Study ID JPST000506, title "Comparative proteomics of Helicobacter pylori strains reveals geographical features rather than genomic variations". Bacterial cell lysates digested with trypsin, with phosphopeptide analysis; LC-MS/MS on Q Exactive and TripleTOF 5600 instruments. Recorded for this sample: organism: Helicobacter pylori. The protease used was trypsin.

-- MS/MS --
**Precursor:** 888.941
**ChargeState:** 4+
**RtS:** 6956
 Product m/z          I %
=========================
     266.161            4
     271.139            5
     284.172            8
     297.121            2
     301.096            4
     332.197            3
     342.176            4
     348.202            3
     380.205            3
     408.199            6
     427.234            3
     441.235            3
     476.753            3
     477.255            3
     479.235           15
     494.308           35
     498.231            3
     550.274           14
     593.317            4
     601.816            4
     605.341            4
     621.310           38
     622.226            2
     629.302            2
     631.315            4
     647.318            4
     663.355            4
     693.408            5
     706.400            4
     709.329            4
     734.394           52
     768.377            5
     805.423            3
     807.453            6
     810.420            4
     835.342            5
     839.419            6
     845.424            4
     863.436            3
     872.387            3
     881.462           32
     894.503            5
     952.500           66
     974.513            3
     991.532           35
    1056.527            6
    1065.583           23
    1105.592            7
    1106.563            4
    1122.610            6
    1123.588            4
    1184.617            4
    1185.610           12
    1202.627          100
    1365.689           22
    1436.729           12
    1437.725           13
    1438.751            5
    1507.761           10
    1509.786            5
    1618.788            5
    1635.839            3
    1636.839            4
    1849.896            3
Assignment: AAQHAAAIFAIGTC(cam)SSFGGVQAAYPNPSNAQPLHK
Probability correct: 0.99
PTMs: carbamidomethylation on C14; Molecular formula: C157H238N46O47S; Calculated monoisotopic mass: 3551.7368 Da; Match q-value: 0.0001; Precursor neutral mass: 3551.735 Da; Order not shown by the fragments: A1-Q3, T13-Q21, P25-N26, P27-S28, A30-Q31, P32-L33, H34-K35
Matched peaks: 284.172 [y2] | 494.308 [y4] | 693.408 [y6] | 807.453 [y7] | 991.532 [y9] | 1202.627 [y11] | 601.816 [y11 2+] | 1365.689 [y12] | 1436.729 [y13] | 1507.761 [y14] | 271.139 [b3] | 408.199 [b4] | 479.235 [b5] | 550.274 [b6] | 621.310 [b7] | 734.394 [b8] | 881.462 [b9] | 441.235 [b9 2+] | 952.500 [b10] | 476.753 [b10 2+] | 1065.583 [b11] | 1122.610 [b12] | 266.161 [y2-H2O] | 605.341 [y5-NH3] | 974.513 [y9-NH3] | 1184.617 [y11-H2O] | 1185.610 [y11-NH3] | 1618.788 [y15-NH3] | 380.205 [a4] | 593.317 [a7] | 706.400 [a8] | 332.197 [int AIF] | 342.176 [int GGVQ] | 348.202 [int PLH] | 498.231 [int PSNAQ] | 477.255 [b10 2+ isotope] | 1437.725 [y13 isotope]